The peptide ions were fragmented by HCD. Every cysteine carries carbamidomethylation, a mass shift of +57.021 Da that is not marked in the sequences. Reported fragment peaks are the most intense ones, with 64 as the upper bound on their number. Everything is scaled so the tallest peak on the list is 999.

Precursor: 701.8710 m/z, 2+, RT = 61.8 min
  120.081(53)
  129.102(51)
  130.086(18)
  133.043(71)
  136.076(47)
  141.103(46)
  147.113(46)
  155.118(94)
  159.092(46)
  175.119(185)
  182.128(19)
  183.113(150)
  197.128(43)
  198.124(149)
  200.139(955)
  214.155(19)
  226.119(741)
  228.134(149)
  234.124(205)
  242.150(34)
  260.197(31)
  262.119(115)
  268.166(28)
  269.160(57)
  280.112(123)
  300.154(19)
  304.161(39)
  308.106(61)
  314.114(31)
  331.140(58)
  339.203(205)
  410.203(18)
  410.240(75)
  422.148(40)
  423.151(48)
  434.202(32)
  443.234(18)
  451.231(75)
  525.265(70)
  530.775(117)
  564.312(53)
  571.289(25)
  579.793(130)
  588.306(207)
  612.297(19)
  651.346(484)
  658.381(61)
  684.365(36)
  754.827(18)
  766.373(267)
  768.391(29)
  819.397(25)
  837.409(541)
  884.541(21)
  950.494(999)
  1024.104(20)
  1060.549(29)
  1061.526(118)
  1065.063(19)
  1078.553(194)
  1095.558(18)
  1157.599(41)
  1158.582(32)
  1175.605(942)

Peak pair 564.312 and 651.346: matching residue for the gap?
The distance between the peaks is 87.034, which fits the residue mass of serine (S), 87.032.

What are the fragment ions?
{"y8+": 950.494, "a2+": 200.139, "y10+": 1175.605, "PQ internal": 226.119, "y7+": 837.409, "y5+": 651.346, "y6+": 766.373, "y10++": 588.306, "IPQ internal": 339.203, "y9+": 1078.553, "y1+": 175.119, "PQ-CO internal": 198.124, "b2+": 228.134, "y10-NH3++": 579.793, "y9-NH3+": 1061.526, "y9-H2O++": 530.775, "y3+": 451.231, "PQLA internal": 410.240, "PQLAD internal": 525.265, "immonium F": 120.081, "y4+": 564.312, "y10-H2O+": 1157.599, "y2+": 304.161, "QL internal": 242.150, "y10-NH3+": 1158.582, "y3-NH3+": 434.202, "y9-H2O+": 1060.549, "y7-H2O+": 819.397, "PQLADS internal": 612.297, "LAD internal": 300.154, "QL-CO internal": 214.155, "y7-H2O++": 410.203}

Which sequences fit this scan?
NIPQLADSLFER (confidence 99%)

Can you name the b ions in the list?
b2.

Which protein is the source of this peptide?
Phosphatidylinositol-binding clathrin assembly protein (PICALM, Q13492), residues 55 to 66.

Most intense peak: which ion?
The m/z 950.494 peak is y8+, meaning the last 8 residues (LADSLFER), charge 1+.